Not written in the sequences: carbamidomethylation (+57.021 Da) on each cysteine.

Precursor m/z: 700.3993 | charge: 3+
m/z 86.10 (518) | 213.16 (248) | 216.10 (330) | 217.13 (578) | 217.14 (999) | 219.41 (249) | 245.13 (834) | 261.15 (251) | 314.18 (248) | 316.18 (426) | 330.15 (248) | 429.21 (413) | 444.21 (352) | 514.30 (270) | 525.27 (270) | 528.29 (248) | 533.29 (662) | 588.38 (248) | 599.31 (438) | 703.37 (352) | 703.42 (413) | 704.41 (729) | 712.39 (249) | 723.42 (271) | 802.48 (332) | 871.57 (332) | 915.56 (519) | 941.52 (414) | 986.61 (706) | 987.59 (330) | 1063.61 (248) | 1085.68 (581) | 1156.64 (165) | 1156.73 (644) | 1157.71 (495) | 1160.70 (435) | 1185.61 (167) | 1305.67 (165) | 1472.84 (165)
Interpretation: VTNNVVLEAPFLVGIEGSLK
Estimated confidence: 0.90
Formula: C96H159N23O29
Cleavages seen: 5 of 19
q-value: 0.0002
Taxon: Homo sapiens
Order not shown by the fragments: V1-N4, L7-F11, V13-I15, E16-K20
Matched peaks:
m/z 86.10 (518) [imm L/I] | 213.16 (248) [n/a] | 216.10 (330) [n/a] | 217.13 (578) [n/a] | 217.14 (999) [n/a] | 219.41 (249) [n/a] | 245.13 (834) [n/a] | 261.15 (251) [n/a] | 314.18 (248) [n/a] | 316.18 (426) [n/a] | 330.15 (248) [n/a] | 429.21 (413) [b4] | 444.21 (352) [n/a] | 514.30 (270) [internal-PFLVG] | 525.27 (270) [n/a] | 528.29 (248) [n/a] | 533.29 (662) [y5] | 588.38 (248) [n/a] | 599.31 (438) [n/a] | 703.37 (352) [n/a] | 703.42 (413) [n/a] | 704.41 (729) [n/a] | 712.39 (249) [n/a] | 723.42 (271) [b7-NH3] | 802.48 (332) [y8] | 871.57 (332) [n/a] | 915.56 (519) [y9] | 941.52 (414) [y18-NH3++] | 986.61 (706) [n/a] | 987.59 (330) [n/a] | 1063.61 (248) [n/a] | 1085.68 (581) [n/a] | 1156.64 (165) [n/a] | 1156.73 (644) [n/a] | 1157.71 (495) [n/a] | 1160.70 (435) [n/a] | 1185.61 (167) [n/a] | 1305.67 (165) [n/a] | 1472.84 (165) [y14]

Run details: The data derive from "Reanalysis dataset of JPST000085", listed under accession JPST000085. Sample organism: Homo sapiens. Recorded for this sample: strain: 585A1 induced pluripotent stem cell line; material: cells. The proteins were cleaved with trypsin. The mass spectrometer was TripleTOF 5600.